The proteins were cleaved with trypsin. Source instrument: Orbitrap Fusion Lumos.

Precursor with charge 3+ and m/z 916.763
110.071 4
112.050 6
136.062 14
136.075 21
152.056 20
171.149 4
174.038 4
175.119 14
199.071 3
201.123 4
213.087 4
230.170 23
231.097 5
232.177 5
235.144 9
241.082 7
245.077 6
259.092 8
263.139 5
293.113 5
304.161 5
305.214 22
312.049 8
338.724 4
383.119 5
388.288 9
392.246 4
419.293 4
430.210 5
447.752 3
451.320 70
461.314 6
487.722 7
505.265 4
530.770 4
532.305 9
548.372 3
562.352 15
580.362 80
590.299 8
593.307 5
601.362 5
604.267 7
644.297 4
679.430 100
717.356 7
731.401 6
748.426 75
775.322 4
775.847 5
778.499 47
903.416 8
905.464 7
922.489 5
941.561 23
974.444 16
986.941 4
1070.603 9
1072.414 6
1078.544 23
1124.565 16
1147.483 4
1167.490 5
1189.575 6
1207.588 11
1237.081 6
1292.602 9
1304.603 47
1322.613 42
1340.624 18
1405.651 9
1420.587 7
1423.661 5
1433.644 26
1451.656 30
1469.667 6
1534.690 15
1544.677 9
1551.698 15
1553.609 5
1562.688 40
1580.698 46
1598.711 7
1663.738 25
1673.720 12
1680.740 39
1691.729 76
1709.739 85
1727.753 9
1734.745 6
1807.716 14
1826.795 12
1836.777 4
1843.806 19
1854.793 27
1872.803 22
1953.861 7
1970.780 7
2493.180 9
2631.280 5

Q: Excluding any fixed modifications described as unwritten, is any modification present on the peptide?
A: Yes, the peptide bears a TMTpro tag on the N-terminus, phosphorylation on S8 and a TMTpro tag on K18.

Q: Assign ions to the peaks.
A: y1 +K[TMTpro] at 451.32; y2 +E at 580.36; y3 +V at 679.43; y4 +V at 778.50; y5 +Y at 941.56; y6 +E at 1070.60; y12 at 1826.80; b1 +[TMTpro]-R at 461.31; b4 +TAD at 748.43; b6 +SS at 922.49; b7++ +S at 505.27; b10 +S[Phospho]ED at 1420.59; b11++ +E at 775.32; b13 +EE at 1807.72; b14 +Y at 1970.78; y2-H2O at 562.35; b4-NH3 at 731.40; b6-NH3 at 905.46; b8-H3PO4 at 1078.54; b9-H3PO4 at 1207.59; b10-H3PO4 at 1322.61; b11-H3PO4 at 1451.66; b12-H3PO4 at 1580.70; b13-H3PO4 at 1709.74; b14-H3PO4 at 1872.80; int EE-CO at 231.10; int YV-CO at 235.14; int EE-H2O at 241.08; int ED at 245.08; int EE at 259.09; int YV at 263.14; int EY at 293.11; Imm-Y at 136.08; whole tag at 305.21

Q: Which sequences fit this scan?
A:
* [TMTpro]-RTADSSSS[Phospho]EDEEEYVVEK[TMTpro] | strong, 85%
* [TMTpro]-RTADSSS[Phospho]SEDEEEYVVEK[TMTpro] | very weak, 15%
The peaks do not settle the modification site.

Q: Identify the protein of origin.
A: Chromobox protein homolog 5 (Cbx5, Q61686), residues 7 to 24.

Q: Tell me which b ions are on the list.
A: b1, b4, b6, b7, b10, b11, b13 and b14.

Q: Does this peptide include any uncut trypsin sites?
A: 1, namely after R1.

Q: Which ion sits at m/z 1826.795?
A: The signal at m/z 1826.795 corresponds to y12, namely the last 12 residues (SSEDEEEYVVEK), charge 1+.